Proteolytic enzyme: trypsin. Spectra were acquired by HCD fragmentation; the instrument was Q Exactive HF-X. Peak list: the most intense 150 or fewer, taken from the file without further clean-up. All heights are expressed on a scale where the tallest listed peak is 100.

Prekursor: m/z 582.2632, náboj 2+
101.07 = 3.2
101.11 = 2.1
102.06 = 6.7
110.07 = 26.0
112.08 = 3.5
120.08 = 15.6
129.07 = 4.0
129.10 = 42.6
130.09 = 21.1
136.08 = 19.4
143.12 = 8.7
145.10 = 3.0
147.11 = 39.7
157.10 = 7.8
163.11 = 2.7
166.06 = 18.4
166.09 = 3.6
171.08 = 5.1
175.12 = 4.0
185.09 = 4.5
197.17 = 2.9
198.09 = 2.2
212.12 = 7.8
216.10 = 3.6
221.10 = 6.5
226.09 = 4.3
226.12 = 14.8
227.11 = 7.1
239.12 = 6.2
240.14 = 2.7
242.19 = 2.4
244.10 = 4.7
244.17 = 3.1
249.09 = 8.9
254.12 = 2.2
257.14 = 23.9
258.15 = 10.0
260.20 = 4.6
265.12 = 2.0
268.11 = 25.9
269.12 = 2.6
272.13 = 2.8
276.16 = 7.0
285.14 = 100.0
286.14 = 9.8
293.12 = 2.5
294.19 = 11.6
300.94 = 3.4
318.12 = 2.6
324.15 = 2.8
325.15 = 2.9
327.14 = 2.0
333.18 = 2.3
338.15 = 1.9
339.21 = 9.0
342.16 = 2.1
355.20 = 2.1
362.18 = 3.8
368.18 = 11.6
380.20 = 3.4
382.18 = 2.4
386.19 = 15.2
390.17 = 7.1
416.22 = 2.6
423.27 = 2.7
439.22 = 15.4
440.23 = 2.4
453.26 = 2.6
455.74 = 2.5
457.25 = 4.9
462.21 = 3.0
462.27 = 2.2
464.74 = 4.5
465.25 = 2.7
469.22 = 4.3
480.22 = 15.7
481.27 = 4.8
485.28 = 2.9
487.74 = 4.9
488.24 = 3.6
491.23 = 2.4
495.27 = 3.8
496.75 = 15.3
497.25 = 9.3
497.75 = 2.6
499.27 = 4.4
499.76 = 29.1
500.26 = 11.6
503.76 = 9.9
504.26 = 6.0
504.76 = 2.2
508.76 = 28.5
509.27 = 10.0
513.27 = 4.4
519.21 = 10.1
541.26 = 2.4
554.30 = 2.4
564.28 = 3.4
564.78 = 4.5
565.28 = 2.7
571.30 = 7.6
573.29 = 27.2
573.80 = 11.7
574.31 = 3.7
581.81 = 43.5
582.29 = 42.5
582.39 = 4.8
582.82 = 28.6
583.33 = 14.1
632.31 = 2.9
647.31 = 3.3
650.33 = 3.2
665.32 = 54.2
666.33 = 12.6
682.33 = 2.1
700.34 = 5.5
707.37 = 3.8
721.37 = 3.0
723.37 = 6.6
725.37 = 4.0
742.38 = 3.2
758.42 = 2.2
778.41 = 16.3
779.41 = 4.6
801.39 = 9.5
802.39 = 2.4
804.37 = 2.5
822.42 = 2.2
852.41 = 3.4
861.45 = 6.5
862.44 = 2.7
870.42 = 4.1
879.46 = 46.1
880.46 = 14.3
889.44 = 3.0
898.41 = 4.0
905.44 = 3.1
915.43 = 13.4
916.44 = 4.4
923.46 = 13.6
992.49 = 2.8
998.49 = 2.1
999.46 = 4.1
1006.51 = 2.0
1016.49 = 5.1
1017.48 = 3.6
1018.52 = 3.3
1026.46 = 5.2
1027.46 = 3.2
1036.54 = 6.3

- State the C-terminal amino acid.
  K, that is, lysine.

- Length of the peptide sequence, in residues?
  The peptide is 9 residues long.

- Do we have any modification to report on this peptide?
  Yes. On the peptide: oxidation on M1.

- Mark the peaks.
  {"129.10": "y1-H2O", "147.11": "y1", "130.09": "y1-NH3", "136.08": "imm Y", "120.08": "imm F", "915.43": "y7", "294.19": "y2", "801.39": "y6", "249.09": "b2", "571.30": "y4", "102.06": "imm E", "221.10": "a2", "700.34": "y5", "457.25": "y3", "185.09": "b2-CH4SO", "916.44": "y7 M+1", "999.46": "y8-NH3", "898.41": "y7-NH3", "802.39": "y6 M+1", "101.11": "imm K", "342.16": "y5-NH3^2+", "682.33": "y5-H2O"}

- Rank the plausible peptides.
  M[Oxidation]TNTENYFK
Match confidence: 99%

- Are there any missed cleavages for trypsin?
  Count: 0.